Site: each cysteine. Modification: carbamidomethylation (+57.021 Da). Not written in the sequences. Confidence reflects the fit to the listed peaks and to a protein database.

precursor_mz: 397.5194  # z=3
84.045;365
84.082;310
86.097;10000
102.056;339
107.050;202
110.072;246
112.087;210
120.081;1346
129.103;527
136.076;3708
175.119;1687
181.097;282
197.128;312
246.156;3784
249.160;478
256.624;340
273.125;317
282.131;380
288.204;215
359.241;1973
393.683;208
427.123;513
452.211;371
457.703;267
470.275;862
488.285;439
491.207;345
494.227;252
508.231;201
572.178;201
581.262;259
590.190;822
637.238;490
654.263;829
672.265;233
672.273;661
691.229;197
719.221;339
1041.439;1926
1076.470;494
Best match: LYELCEIAR with an aluminium ion in place of three protons (+23.958 Da); the site is not settled
P(correct): 0.90
Observed mass: 1189.536 Da
Marked peaks: {"175.119": "y1", "246.156": "y2", "359.241": "y3", "256.624": "y4++", "672.273": "y5", "457.703": "y7++", "494.227": "y4-H2O", "654.263": "y5-H2O", "249.160": "a2", "427.123": "LCE[Cation:Al] internal", "84.045": "imm E-H2O", "86.097": "imm L/I", "102.056": "imm E", "112.087": "imm R-NH3", "136.076": "imm Y"}

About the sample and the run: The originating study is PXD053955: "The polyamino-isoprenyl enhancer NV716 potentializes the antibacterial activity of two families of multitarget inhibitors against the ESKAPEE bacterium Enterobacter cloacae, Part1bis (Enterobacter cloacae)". Species of origin: Enterobacter cloacae. Sample details: strain: ATCC 23355; material: cell lysate; extract: streptavidin enrichment of click-labelled proteins. Digest: trypsin. The experiment used Q Exactive Plus as its mass spectrometer. Fragment m/z values are singly charged equivalents where a charge could be assigned, and as recorded otherwise.